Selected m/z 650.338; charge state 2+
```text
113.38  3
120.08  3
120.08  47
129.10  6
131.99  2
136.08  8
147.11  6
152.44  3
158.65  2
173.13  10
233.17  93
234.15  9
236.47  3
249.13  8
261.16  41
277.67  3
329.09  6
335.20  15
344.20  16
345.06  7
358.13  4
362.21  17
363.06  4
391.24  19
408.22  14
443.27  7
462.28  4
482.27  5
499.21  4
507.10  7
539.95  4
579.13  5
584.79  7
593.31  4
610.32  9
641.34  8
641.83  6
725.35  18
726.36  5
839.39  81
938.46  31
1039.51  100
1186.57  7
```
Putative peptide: IFTVNDQFTSK (confidence 0.99)
PTMs: none
Calculated monoisotopic mass: 1298.6507 Da
Matched intensity: 80%
Bond coverage: 9 of 10
Protein's organism: Homo sapiens
Measured neutral mass: 1298.661 Da
Stretches of unproven order: I1-F2
Ions assigned:
* 120.08 = F immonium
* 129.10 = y1-H2O
* 147.11 = y1
* 233.17 = a2
* 234.15 = y2
* 249.13 = internal-FT
* 261.16 = b2
* 335.20 = y3
* 344.20 = b3-H2O
* 362.21 = b3
* 443.27 = b4-H2O
* 482.27 = y4
* 584.79 = y10-H2O 2+
* 610.32 = y5
* 641.34 = precursor-H2O 2+
* 641.83 = precursor-NH3 2+
* 725.35 = y6
* 839.39 = y7
* 938.46 = y8
* 1039.51 = y9

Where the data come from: The sample was prepared from Homo sapiens. Precursors were fragmented using HCD.